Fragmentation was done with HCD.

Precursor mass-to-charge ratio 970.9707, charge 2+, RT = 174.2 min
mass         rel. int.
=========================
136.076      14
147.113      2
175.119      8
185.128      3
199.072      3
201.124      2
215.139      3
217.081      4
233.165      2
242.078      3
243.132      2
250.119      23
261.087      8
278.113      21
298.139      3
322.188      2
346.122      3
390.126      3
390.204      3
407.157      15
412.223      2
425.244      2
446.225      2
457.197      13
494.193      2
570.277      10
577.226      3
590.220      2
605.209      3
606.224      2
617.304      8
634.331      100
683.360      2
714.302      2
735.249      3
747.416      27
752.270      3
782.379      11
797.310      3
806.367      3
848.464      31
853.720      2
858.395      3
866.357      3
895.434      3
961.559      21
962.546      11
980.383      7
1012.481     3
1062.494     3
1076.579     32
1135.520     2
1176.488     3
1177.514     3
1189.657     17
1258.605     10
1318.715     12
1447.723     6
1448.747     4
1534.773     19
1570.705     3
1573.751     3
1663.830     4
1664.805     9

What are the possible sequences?
NYESEELDLTLPTNFR (0.99)

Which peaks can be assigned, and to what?
175.119 = y1, 322.188 = y2, 634.331 = y5, 747.416 = y6, 848.464 = y7, 961.559 = y8, 1076.579 = y9, 1189.657 = y10, 1318.715 = y11, 1447.723 = y12, 1534.773 = y13, 1663.830 = y14, 278.113 = b2, 407.157 = b3, 494.193 = b4, 752.270 = b6, 980.383 = b8, 617.304 = y5-NH3, 261.087 = b2-NH3, 390.126 = b3-NH3, 605.209 = b5-H2O, 735.249 = b6-NH3, 1176.488 = b10-H2O, 250.119 = a2, 199.072 = internal ES-H2O, 215.139 = internal LT, 217.081 = internal ES, 243.132 = internal EL, 136.076 = imm. Y

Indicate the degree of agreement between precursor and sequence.
With a calculated m/z of 970.9654, the error comes to +5.4 ppm.